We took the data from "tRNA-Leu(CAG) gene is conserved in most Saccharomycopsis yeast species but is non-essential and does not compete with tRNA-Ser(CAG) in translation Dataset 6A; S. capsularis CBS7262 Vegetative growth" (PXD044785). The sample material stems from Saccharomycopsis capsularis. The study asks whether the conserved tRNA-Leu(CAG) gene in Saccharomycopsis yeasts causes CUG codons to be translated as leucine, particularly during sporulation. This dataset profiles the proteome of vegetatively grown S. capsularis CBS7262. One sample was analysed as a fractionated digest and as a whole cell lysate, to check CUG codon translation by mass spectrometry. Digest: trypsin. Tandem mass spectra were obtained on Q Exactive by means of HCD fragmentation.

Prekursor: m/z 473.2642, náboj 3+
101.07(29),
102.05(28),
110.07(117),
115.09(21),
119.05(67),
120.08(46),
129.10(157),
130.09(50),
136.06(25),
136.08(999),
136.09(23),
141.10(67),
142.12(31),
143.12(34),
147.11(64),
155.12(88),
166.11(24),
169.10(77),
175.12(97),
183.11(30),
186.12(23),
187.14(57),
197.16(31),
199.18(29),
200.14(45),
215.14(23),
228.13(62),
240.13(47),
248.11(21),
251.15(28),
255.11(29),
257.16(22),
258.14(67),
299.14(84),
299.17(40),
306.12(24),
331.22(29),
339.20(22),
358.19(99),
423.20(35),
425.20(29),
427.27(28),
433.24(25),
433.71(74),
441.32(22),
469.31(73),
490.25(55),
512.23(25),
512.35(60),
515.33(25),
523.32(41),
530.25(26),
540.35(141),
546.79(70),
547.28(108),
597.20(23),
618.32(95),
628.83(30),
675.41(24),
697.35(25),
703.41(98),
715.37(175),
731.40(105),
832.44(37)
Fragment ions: y1 at 147.11; y4 at 433.24; y5 at 547.28; y6 at 618.32; y7 at 715.37; y7^2 at 358.19; b4 at 469.31; b5 at 540.35; b6 at 703.41; y1-18 at 129.10; y1-17 at 130.09; y2-18 at 257.16; y2-17 at 258.14; y5-17 at 530.25; b3-17 at 339.20; b5-17 at 523.32; a4 at 441.32; a5 at 512.35; int. PA-28 at 141.10; int. PA at 169.10; int. LN-28 at 200.14; int. LN at 228.13; int. NIA at 299.17; immonium Q at 101.07; immonium Y at 136.08
Best hit: KLNIAYPANGTQK - confident, 99%
Calculated mass: 1416.7725 Da
Precursor error: -1.2 ppm
Intensity explained: 62%
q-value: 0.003
Observed mass: 1416.771 Da